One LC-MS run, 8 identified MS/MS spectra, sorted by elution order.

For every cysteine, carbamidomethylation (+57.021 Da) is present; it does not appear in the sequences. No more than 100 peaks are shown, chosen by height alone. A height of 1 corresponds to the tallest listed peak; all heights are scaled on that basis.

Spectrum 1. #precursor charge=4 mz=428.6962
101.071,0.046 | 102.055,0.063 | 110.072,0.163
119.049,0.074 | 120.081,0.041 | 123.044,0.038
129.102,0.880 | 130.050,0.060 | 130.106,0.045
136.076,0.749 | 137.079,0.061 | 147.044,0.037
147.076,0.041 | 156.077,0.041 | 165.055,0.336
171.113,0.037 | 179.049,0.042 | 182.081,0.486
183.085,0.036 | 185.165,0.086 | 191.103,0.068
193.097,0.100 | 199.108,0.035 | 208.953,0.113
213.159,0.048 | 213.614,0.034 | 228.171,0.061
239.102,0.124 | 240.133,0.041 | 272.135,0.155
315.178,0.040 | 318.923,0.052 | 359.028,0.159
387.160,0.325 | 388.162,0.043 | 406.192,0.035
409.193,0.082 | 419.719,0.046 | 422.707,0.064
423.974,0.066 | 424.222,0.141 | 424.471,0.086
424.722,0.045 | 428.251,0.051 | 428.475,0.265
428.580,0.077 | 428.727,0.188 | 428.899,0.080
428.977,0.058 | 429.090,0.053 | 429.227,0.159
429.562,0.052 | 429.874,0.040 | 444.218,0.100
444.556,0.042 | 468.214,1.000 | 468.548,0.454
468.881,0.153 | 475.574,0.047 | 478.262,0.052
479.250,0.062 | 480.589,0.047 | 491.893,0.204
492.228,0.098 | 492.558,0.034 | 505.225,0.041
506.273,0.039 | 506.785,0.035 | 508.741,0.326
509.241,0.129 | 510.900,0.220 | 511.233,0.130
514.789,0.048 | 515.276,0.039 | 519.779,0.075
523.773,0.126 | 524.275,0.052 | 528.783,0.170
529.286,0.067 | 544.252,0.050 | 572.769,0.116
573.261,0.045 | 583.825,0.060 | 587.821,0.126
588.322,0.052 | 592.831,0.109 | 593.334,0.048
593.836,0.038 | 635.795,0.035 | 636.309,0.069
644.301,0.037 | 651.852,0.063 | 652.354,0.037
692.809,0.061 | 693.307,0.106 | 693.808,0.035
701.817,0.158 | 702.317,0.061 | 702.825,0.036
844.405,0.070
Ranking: {"RDDERRESATADAGY": "confident"}
Mods: none | Precursor error: -0.0 ppm | Matched intensity: 44% | Protein match: RNA-binding protein 10 (RBM10, P98175) | Protein positions: 680-694
Peak labels:
182.081  y1
239.102  y2
272.135  b2
387.160  b3
406.192  b10^3+
644.301  b11^2+
701.817  b12^2+
468.214  b12^3+
491.893  b13^3+
510.900  b14^3+
635.795  b11-NH3^2+
692.809  b12-H2O^2+
693.307  b12-NH3^2+
444.218  int(RESA)
529.286  int(RRES)
102.055  E immonium
136.076  Y immonium
137.079  Y immonium isotope
183.085  y1 isotope
388.162  b3 isotope
468.548  b12^3+ isotope
468.881  b12^3+ 2nd isotope
492.228  b13^3+ isotope
492.558  b13^3+ 2nd isotope
511.233  b14^3+ isotope
693.808  b12-NH3^2+ isotope
702.317  b12^2+ isotope

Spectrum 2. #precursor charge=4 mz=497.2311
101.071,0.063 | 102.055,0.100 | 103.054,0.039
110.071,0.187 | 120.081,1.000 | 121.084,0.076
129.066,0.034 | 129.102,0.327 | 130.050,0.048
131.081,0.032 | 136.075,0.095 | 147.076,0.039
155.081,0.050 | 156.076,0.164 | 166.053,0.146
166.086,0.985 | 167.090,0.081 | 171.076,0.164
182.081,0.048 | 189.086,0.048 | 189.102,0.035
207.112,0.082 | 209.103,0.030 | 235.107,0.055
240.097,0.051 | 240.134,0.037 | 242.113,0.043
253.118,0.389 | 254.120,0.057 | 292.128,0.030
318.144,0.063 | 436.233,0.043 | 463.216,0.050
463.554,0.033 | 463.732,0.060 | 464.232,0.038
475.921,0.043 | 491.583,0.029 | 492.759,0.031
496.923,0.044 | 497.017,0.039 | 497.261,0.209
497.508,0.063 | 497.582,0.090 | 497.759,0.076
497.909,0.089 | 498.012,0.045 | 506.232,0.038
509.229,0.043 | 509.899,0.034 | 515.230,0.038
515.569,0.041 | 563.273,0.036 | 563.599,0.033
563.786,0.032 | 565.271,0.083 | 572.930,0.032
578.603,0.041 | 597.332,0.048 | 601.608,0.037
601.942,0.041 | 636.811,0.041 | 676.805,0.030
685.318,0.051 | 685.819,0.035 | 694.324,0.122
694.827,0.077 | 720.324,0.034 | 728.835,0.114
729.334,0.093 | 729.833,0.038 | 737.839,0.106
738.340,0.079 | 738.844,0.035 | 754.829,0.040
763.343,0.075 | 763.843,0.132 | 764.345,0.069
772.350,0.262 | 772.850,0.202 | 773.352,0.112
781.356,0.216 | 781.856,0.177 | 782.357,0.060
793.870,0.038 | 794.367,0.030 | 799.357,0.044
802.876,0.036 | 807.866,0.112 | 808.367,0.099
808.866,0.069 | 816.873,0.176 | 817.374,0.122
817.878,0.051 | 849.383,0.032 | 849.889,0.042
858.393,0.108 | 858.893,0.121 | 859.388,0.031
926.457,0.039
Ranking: {"EKRESKEQQEDSSATSF": "confident"}
Mods: none | Precursor error: -1.1 ppm | Matched intensity: 62% | Protein match: IQ motif and SEC7 domain-containing protein 2 (IQSEC2, Q5JU85) | Protein positions: 497-513
Peak labels:
166.086  y1
253.118  y2
636.811  b10^2+
694.324  b11^2+
463.216  b11^3+
737.839  b12^2+
781.356  b13^2+
816.873  b14^2+
578.603  b15^3+
235.107  y2-H2O
240.134  b2-H2O
685.318  b11-H2O^2+
728.835  b12-H2O^2+
772.350  b13-H2O^2+
807.866  b14-H2O^2+
858.393  b15-H2O^2+
102.055  a1
171.076  int(TS-H2O)
189.086  int(TS)
101.071  Q immonium
120.081  F immonium
121.084  F immonium isotope
167.090  y1 isotope
254.120  y2 isotope
463.554  b11^3+ isotope
685.819  b11-H2O^2+ isotope
694.827  b11^2+ isotope
729.334  b12-H2O^2+ isotope
729.833  b12-H2O^2+ 2nd isotope
738.340  b12^2+ isotope
738.844  b12^2+ 2nd isotope
772.850  b13-H2O^2+ isotope
773.352  b13-H2O^2+ 2nd isotope
781.856  b13^2+ isotope
782.357  b13^2+ 2nd isotope
808.367  b14-H2O^2+ isotope
808.866  b14-H2O^2+ 2nd isotope
817.374  b14^2+ isotope
817.878  b14^2+ 2nd isotope
858.893  b15-H2O^2+ isotope
859.388  b15-H2O^2+ 2nd isotope

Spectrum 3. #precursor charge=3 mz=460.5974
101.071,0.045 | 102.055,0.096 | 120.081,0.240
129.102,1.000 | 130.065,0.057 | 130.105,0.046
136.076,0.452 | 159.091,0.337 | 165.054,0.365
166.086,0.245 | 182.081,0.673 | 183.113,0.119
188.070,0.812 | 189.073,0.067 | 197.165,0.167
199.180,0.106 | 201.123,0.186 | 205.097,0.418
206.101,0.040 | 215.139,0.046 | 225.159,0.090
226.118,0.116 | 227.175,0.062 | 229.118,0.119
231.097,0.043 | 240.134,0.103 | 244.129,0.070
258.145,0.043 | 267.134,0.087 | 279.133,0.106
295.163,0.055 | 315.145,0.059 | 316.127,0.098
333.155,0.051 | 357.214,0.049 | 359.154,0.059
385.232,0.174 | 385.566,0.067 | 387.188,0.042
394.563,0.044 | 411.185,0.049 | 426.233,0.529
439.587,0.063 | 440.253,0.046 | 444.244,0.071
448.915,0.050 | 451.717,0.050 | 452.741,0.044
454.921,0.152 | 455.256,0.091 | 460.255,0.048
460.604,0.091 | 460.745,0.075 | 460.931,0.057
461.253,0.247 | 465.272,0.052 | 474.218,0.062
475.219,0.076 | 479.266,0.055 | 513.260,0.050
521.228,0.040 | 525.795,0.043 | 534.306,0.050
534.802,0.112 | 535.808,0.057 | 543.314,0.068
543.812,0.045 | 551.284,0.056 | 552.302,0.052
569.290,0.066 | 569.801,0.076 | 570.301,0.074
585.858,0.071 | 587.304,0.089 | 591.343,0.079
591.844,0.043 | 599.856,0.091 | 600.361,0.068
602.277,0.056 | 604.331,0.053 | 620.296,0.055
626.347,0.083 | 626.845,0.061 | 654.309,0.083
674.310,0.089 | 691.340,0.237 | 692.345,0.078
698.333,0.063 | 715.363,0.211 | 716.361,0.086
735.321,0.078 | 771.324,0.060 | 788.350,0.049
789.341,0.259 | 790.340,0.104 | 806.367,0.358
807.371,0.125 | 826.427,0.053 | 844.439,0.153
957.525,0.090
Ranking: {"KLLSEKEKEIY": "confident"}
Mods: none | Precursor error: -0.3 ppm | Matched intensity: 20% | Protein match: Ryanodine receptor 2 (RYR2, Q92736) | Protein positions: 2761-2771
Peak labels:
182.081  y1
295.163  y2
552.302  y4
513.260  y8^2+
569.801  y9^2+
626.347  y10^2+
543.314  b9^2+
599.856  b10^2+
225.159  b2-NH3
534.306  b9-H2O^2+
534.802  b9-NH3^2+
591.343  b10-NH3^2+
454.921  precursor-NH3^3+
102.055  E immonium
136.076  Y immonium
455.256  precursor-NH3^3+ isotope
543.812  b9^2+ isotope
570.301  y9^2+ isotope
591.844  b10-NH3^2+ isotope
600.361  b10^2+ isotope
626.845  y10^2+ isotope
Apparently also in the isolation window: LDKTEQW (2+), giving y1 205.097, b2 229.118, y2 333.155, b3 357.214, b5 587.304, y5 691.340, b6 715.363, y6 806.367

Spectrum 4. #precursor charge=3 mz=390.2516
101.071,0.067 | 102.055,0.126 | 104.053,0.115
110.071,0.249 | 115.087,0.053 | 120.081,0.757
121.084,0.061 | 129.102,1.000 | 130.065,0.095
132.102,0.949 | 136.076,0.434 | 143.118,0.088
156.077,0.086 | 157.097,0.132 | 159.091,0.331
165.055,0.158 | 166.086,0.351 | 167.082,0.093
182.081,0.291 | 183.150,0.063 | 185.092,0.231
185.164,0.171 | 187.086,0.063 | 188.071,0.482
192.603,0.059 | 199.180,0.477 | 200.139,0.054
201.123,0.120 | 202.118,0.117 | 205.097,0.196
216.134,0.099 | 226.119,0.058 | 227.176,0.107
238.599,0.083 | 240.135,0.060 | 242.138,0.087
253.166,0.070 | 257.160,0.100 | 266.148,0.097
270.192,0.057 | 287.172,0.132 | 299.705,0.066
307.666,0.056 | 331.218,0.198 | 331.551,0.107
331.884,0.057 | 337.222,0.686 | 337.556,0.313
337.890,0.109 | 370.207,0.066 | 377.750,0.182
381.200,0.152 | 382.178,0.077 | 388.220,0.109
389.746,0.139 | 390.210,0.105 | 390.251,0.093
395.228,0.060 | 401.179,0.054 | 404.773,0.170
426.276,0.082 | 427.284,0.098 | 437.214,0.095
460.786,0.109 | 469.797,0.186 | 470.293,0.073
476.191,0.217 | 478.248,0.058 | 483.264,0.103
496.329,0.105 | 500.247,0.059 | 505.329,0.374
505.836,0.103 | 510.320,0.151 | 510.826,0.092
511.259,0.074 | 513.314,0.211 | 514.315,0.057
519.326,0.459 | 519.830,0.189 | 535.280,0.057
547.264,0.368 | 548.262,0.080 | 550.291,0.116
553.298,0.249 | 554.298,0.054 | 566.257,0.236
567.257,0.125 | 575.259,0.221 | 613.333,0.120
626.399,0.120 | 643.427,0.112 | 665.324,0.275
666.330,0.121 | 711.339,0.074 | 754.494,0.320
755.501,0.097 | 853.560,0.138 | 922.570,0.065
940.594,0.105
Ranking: {"LRKDLKPSVL": "confident"}
Mods: none | Precursor error: -0.8 ppm | Matched intensity: 21% | Protein match: Ubiquitin-protein ligase E3B (UBE3B, Q7Z3V4) | Protein positions: 617-626
Peak labels:
132.102  y1
270.192  b2
513.314  b4
257.160  b4^2+
626.399  b5
754.494  b6
377.750  b6^2+
426.276  b7^2+
469.797  b8^2+
519.326  b9^2+
253.166  b2-NH3
460.786  b8-H2O^2+
510.320  b9-H2O^2+
390.251  precursor^3+
510.826  b9-H2O^2+ isotope
514.315  b4 isotope
519.830  b9^2+ isotope
755.501  b6 isotope

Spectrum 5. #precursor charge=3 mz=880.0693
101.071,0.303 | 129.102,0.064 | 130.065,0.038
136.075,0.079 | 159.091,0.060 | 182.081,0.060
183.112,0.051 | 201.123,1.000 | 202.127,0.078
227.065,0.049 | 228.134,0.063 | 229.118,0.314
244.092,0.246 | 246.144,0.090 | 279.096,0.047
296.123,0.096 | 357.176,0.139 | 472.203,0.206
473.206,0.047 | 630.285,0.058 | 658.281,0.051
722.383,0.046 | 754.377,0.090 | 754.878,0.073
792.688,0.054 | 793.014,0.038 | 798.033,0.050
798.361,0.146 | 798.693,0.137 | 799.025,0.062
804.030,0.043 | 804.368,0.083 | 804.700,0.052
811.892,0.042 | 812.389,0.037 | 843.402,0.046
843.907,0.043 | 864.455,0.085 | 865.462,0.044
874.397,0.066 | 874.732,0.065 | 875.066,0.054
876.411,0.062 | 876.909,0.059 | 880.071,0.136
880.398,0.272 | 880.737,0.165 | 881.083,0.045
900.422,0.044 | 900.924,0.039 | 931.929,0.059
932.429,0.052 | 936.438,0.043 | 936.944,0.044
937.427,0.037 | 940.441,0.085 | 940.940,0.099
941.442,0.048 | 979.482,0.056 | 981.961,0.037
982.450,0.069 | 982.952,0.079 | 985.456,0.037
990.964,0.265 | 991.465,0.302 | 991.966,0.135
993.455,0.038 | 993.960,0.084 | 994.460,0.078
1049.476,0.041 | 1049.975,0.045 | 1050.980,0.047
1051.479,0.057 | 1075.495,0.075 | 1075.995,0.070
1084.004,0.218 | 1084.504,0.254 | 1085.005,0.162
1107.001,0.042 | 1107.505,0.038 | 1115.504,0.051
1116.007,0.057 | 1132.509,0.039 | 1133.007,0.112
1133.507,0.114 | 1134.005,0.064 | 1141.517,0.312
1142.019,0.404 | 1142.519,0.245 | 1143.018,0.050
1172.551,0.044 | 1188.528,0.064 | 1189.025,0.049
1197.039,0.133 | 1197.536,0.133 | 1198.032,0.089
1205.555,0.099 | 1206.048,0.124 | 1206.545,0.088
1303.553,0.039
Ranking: {"DLQDWTQEDERDKDAAKANLNY": "confident"}
Mods: none | Precursor error: -3.1 ppm | Matched intensity: 83% | Protein match: Succinate--CoA ligase [ADP-forming] subunit beta, mitochondrial (SUCLA2, Q9P2R7) | Protein positions: 290-311
Peak labels:
182.081  y1
296.123  y2
722.383  y6
864.455  y8
979.482  y9
754.377  y13^2+
811.892  y14^2+
876.411  y15^2+
940.441  y16^2+
990.964  y17^2+
1084.004  y18^2+
1141.517  y19^2+
1205.555  y20^2+
804.030  y20^3+
229.118  b2
357.176  b3
472.203  b4
658.281  b5
1115.504  b19^2+
279.096  y2-NH3
931.929  y16-NH3^2+
981.961  y17-H2O^2+
982.450  y17-NH3^2+
1075.495  y18-NH3^2+
1132.509  y19-H2O^2+
1133.007  y19-NH3^2+
1197.039  y20-NH3^2+
1049.476  b18-H2O^2+
201.123  a2
630.285  a5
874.397  precursor-NH3^3+
880.071  precursor^3+
228.134  int(NL)
244.092  int(QD)
101.071  Q immonium
136.075  Y immonium
159.091  W immonium
202.127  a2 isotope
473.206  b4 isotope
754.878  y13^2+ isotope
804.368  y20^3+ isotope
804.700  y20^3+ 2nd isotope
812.389  y14^2+ isotope
865.462  y8 isotope
874.732  precursor-NH3^3+ isotope
875.066  precursor-NH3^3+ 2nd isotope
876.909  y15^2+ isotope
880.398  precursor^3+ isotope
880.737  precursor^3+ 2nd isotope
932.429  y16-NH3^2+ isotope
940.940  y16^2+ isotope
941.442  y16^2+ 2nd isotope
982.952  y17-NH3^2+ isotope
991.465  y17^2+ isotope
991.966  y17^2+ 2nd isotope
1049.975  b18-H2O^2+ isotope
1075.995  y18-NH3^2+ isotope
1084.504  y18^2+ isotope
1085.005  y18^2+ 2nd isotope
1116.007  b19^2+ isotope
1133.507  y19-NH3^2+ isotope
1134.005  y19-NH3^2+ 2nd isotope
1142.019  y19^2+ isotope
1142.519  y19^2+ 2nd isotope
1143.018  y19^2+ 3rd isotope
1197.536  y20-NH3^2+ isotope
1198.032  y20-NH3^2+ 2nd isotope
1206.048  y20^2+ isotope
1206.545  y20^2+ 2nd isotope

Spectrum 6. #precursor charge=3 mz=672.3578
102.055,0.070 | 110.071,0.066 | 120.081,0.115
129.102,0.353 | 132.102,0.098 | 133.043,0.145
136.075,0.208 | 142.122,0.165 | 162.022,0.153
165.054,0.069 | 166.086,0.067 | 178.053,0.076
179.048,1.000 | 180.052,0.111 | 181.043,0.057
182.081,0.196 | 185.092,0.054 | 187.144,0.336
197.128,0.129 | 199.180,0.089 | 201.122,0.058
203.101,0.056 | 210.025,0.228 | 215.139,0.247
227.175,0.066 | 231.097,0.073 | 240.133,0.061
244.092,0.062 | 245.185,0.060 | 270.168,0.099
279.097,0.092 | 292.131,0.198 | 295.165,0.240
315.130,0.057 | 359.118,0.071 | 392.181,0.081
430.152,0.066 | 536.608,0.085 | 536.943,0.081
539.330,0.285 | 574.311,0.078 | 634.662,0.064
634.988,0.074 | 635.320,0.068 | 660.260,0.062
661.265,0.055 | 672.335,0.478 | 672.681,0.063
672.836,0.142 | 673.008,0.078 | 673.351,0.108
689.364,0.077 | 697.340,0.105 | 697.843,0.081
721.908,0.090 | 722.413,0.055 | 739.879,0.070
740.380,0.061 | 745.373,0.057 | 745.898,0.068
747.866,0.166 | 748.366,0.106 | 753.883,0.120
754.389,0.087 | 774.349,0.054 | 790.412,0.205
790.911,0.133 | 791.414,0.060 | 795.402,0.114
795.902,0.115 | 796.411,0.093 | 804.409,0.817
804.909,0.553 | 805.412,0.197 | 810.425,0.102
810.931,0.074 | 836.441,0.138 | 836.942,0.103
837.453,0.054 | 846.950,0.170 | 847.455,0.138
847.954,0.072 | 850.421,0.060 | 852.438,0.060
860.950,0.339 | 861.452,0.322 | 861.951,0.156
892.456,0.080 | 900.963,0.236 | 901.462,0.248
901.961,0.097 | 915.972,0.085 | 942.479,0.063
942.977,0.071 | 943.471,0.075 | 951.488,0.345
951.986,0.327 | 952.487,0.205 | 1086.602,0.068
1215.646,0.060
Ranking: {"ITENDVKEGLQRSHILY": "confident"}
Mods: none | Precursor error: +1.6 ppm | Matched intensity: 46% | Protein match: ATPase WRNIP1 (WRNIP1, Q96S55) | Protein positions: 476-492
Peak labels:
182.081  y1
295.165  y2
1086.602  y9
1215.646  y10
721.908  y12^2+
836.441  y14^2+
900.963  y15^2+
951.488  y16^2+
634.662  y16^3+
215.139  b2
804.409  b14^2+
860.950  b15^2+
892.456  y15-NH3^2+
942.479  y16-H2O^2+
197.128  b2-H2O
795.402  b14-H2O^2+
852.438  b15-NH3^2+
187.144  a2
359.118  int(END)
102.055  E immonium
110.071  H immonium
136.075  Y immonium
722.413  y12^2+ isotope
795.902  b14-H2O^2+ isotope
804.909  b14^2+ isotope
805.412  b14^2+ 2nd isotope
836.942  y14^2+ isotope
861.452  b15^2+ isotope
861.951  b15^2+ 2nd isotope
901.462  y15^2+ isotope
901.961  y15^2+ 2nd isotope
942.977  y16-H2O^2+ isotope
943.471  y16-H2O^2+ 2nd isotope
951.986  y16^2+ isotope
952.487  y16^2+ 2nd isotope

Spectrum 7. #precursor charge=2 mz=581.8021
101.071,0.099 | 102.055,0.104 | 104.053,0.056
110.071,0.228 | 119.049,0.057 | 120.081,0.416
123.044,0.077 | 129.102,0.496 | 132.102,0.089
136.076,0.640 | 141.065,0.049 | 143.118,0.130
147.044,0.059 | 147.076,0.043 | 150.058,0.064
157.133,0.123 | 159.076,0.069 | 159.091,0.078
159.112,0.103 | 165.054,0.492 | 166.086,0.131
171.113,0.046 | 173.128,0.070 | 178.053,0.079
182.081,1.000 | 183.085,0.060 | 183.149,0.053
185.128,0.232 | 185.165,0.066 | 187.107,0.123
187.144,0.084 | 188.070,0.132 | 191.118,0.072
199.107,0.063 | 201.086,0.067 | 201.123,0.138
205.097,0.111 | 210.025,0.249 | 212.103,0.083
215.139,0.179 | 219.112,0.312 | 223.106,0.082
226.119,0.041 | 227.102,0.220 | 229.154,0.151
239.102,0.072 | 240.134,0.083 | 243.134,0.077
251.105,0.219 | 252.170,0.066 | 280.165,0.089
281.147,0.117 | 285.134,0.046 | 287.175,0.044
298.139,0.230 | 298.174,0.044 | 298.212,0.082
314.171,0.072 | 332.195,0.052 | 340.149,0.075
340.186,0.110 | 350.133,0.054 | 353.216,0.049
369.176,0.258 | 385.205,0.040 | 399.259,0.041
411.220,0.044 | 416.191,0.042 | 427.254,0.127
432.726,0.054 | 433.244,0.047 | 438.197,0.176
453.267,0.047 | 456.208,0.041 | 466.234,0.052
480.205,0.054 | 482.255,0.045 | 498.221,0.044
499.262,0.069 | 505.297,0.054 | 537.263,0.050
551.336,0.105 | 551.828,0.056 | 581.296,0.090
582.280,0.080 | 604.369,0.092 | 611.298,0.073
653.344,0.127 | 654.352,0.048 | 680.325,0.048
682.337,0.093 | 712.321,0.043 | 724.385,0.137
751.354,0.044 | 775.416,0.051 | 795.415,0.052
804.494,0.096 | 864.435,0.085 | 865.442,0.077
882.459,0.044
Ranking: {"IALEPEAASVY": "confident"}
Mods: none | Precursor error: -1.8 ppm | Matched intensity: 33% | Protein match: Heat shock 70 kDa protein 12B (HSPA12B, Q96MM6) | Protein positions: 239-249
Peak labels:
182.081  y1
281.147  y2
185.128  b2
298.212  b3
427.254  b4
653.344  b6
724.385  b7
795.415  b8
882.459  b9
864.435  b9-H2O
157.133  a2
399.259  a4
298.139  int(PEA)
314.171  int(ALE)
340.186  int(LEP)
369.176  int(PEAA)
411.220  int(ALEP)
456.208  int(PEAAS)
102.055  E immonium
136.076  Y immonium
183.085  y1 isotope
654.352  b6 isotope
865.442  b9-H2O isotope

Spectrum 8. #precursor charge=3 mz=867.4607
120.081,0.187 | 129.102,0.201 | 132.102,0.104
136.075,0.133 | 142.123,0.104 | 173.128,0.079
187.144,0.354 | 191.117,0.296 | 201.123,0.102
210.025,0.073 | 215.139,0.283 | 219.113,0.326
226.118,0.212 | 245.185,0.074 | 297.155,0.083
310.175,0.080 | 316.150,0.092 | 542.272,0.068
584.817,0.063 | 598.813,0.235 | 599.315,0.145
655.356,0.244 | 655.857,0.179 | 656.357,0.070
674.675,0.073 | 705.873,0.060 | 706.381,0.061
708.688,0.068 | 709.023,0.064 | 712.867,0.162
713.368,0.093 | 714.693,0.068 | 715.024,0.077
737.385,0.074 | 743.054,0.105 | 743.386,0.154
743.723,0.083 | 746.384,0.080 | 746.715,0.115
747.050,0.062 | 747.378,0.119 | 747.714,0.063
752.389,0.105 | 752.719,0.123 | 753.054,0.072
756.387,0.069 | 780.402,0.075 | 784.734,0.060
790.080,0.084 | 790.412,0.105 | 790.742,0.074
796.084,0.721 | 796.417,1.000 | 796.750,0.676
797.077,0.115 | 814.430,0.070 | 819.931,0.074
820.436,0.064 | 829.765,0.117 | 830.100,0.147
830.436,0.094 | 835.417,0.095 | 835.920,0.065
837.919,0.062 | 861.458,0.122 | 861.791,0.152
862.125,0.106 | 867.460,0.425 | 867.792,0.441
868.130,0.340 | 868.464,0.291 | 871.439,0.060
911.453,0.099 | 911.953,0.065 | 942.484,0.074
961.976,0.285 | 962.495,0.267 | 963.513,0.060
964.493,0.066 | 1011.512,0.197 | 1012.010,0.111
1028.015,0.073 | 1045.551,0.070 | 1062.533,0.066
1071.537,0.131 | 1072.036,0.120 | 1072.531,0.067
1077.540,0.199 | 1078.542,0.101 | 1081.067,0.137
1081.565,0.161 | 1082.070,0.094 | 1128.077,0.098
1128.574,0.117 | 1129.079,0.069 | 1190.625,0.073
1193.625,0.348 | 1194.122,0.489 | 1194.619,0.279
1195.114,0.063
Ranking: {"ITPQAKERVCNLIDSGTKEGASIL": "confident"}
Mods: only the fixed ones | Precursor error: -1.4 ppm | Matched intensity: 53% | Protein match: Methylmalonate-semialdehyde/malonate-semialdehyde dehydrogenase [acylating], mitochondrial (ALDH6A1, Q02252) | Protein positions: 359-382
Peak labels:
132.102  y1
245.185  y2
1077.540  y11
1190.625  y12
1045.551  y19^2+
1081.067  y20^2+
1193.625  y22^2+
796.084  y22^3+
829.765  y23^3+
215.139  b2
705.873  b12^2+
819.931  b14^2+
942.484  b17^2+
1062.533  b19-NH3^2+
187.144  a2
861.458  precursor-H2O^3+
867.460  precursor^3+
297.155  int(PQA)
316.150  int(IDS)
706.381  b12^2+ isotope
796.417  y22^3+ isotope
796.750  y22^3+ 2nd isotope
797.077  y22^3+ 3rd isotope
820.436  b14^2+ isotope
830.100  y23^3+ isotope
830.436  y23^3+ 2nd isotope
861.791  precursor-H2O^3+ isotope
862.125  precursor-H2O^3+ 2nd isotope
867.792  precursor^3+ isotope
868.130  precursor^3+ 2nd isotope
868.464  precursor^3+ 3rd isotope
1078.542  y11 isotope
1081.565  y20^2+ isotope
1082.070  y20^2+ 2nd isotope
1194.122  y22^2+ isotope
1194.619  y22^2+ 2nd isotope
1195.114  y22^2+ 3rd isotope

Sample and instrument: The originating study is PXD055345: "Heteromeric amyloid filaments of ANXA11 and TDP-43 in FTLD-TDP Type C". The analysed material came from Homo sapiens. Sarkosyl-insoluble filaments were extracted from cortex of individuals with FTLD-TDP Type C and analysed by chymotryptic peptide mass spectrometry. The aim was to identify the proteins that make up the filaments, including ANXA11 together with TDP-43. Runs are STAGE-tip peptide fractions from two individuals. Sarkosyl-insoluble filaments, HFIP disassembly, urea, reduction/alkylation, chymotrypsin digestion, STAGE-tip fractionation (5-60% MeCN), nanoLC C18, Q Exactive Plus, DDA top15. Recorded for this sample: material: prefrontal cortex, sarkosyl-insoluble filament extract; clinical group: FTLD-TDP type C; extract: sarkosyl-insoluble, chymotrypsin digest; fraction: 1. Peptides were produced with chymotrypsin as the protease. These are HCD spectra acquired on Q Exactive Plus.